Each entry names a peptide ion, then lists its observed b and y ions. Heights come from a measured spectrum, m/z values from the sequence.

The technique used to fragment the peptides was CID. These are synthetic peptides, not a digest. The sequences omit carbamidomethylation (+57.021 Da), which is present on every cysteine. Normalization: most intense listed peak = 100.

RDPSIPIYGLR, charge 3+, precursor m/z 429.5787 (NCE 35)
228.614 [1] [b4^2]
254.648 [2] [y4^2]
285.156 [1] [b5^2]
333.682 [12] [b6^2]
345.224 [5] [y3]
359.716 [100] [y6^2]
390.224 [5] [b7^2]
456.220 [4] [b4]
471.756 [5] [b8^2]
508.288 [10] [y4]
569.304 [42] [b5]
621.372 [2] [y5]
718.425 [8] [y6]
779.441 [2] [b7]

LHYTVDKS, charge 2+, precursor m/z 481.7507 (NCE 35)
234.145 [31] [y2]
251.150 [76] [b2]
349.172 [4] [y3]
414.214 [24] [b3]
425.209 [57] [y7^2]
429.229 [15] [b7^2]
448.240 [6] [y4]
515.261 [6] [b4]
549.288 [19] [y5]
614.330 [15] [b5]
712.351 [100] [y6]
729.357 [37] [b6]
857.452 [4] [b7]

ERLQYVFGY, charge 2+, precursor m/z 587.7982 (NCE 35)
182.081 [15] [y1]
239.103 [37] [y2]
286.151 [2] [b2]
386.171 [75] [y3]
395.216 [1] [b6^2]
399.235 [2] [b3]
468.751 [9] [b7^2]
485.239 [14] [y4]
497.261 [22] [b8^2]
527.294 [22] [b4]
648.303 [19] [y5]
690.357 [19] [b5]
776.361 [2] [y6]
789.425 [100] [b6]
889.445 [3] [y7]
936.494 [63] [b7]
993.515 [26] [b8]

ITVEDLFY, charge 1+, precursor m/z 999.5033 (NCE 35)
329.150 [2] [y2]
443.250 [8] [b4]
557.261 [1] [y4]
558.277 [23] [b5]
671.361 [47] [b6]
686.303 [4] [y5]
785.372 [5] [y6]
818.429 [100] [b7]

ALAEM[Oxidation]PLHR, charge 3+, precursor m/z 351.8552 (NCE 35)
156.593 [12] [y2^2]
185.128 [10] [b2]
335.179 [2] [y5^2]
399.700 [3] [y6^2]
435.219 [100] [y7^2]
491.761 [3] [y8^2]

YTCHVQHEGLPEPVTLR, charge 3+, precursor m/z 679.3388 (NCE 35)
293.190 [3] [y5^2]
389.251 [2] [y3]
406.237 [23] [y7^2]
425.149 [1] [b3]
462.779 [1] [y8^2]
463.701 [5] [b7^2]
488.319 [1] [y4]
528.222 [13] [b8^2]
556.733 [22] [b9^2]
562.208 [3] [b4]
585.372 [44] [y5]
613.275 [100] [b10^2]
624.341 [6] [y11^2]
661.276 [10] [b5]
714.414 [4] [y6]
726.322 [13] [b12^2]
737.904 [3] [y13^2]
789.335 [4] [b6]
806.434 [3] [y14^2]
811.467 [99] [y7]
886.449 [10] [y15^2]
924.551 [2] [y8]
926.394 [4] [b7]
936.973 [1] [y16^2]
981.573 [10] [y9]
1110.615 [2] [y10]
1112.458 [3] [b9]
1225.542 [21] [b10]

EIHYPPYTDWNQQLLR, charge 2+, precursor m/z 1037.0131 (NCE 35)
380.193 [10] [b3]
501.240 [1] [b8^2]
543.256 [15] [b4]
640.309 [1] [b5]
657.404 [1] [y5]
717.362 [1] [y11^2]
765.889 [22] [y12^2]
847.420 [7] [y13^2]
900.425 [1] [b7]
915.950 [10] [y14^2]
957.526 [11] [y7]
972.492 [9] [y15^2]
1001.473 [5] [b8]
1072.553 [3] [y8]
1116.500 [3] [b9]
1173.601 [3] [y9]
1433.717 [7] [y11]
1530.770 [100] [y12]
1693.833 [9] [y13]

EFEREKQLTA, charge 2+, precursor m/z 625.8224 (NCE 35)
191.103 [7] [y2]
277.118 [4] [b2]
304.187 [6] [y3]
406.161 [3] [b3]
410.203 [5] [b6^2]
423.246 [14] [y7^2]
432.245 [10] [y4]
474.233 [18] [b7^2]
487.767 [7] [y8^2]
530.775 [51] [b8^2]
560.340 [14] [y5]
561.301 [36] [y9^2]
562.262 [13] [b4]
581.299 [100] [b9^2]
689.383 [4] [y6]
691.305 [27] [b5]
819.400 [54] [b6]
845.484 [14] [y7]
947.458 [31] [b7]
974.527 [6] [y8]
1060.542 [22] [b8]

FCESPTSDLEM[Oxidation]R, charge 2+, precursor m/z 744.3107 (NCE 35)
308.106 [30] [b2]
322.154 [6] [y2]
437.149 [14] [b3]
451.197 [10] [y3]
482.724 [2] [y8^2]
524.181 [29] [b4]
564.281 [11] [y4]
621.234 [1] [b5]
670.776 [8] [y11^2]
679.308 [11] [y5]
722.281 [7] [b6]
766.340 [12] [y6]
809.313 [3] [b7]
867.388 [5] [y7]
924.340 [7] [b8]
964.440 [100] [y8]
1037.424 [5] [b9]
1051.472 [48] [y9]
1166.467 [4] [b10]
1180.515 [43] [y10]
1313.502 [2] [b11]